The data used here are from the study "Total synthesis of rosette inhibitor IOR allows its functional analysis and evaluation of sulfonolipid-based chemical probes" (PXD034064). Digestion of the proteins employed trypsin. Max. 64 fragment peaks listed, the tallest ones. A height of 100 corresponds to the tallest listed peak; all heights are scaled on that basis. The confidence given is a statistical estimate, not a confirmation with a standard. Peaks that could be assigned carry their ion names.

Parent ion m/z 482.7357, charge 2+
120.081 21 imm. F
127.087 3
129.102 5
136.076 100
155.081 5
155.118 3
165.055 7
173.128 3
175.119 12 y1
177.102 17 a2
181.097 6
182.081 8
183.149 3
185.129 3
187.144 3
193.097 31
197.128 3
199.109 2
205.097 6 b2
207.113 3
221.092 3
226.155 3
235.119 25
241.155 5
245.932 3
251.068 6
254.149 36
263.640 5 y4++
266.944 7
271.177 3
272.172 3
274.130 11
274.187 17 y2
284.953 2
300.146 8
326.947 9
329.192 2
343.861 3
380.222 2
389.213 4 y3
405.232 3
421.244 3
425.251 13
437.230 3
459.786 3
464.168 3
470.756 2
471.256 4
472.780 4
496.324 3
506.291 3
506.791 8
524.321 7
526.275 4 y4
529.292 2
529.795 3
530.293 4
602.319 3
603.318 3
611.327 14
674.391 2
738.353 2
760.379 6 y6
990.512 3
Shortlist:
1) GFSFHDVR, 0.98
Elemental formula: C44H61N13O12
Monoisotopic mass: 963.4563 Da
Mass error: +0.6 ppm
Matched intensity: 18%
Backbone bonds with an ion: 5 of 7
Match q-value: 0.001
From protein: Diphthine--ammonia ligase (PTSG_01523, F2U0L2)
Organism: Salpingoeca rosetta
Measured neutral mass: 963.457 Da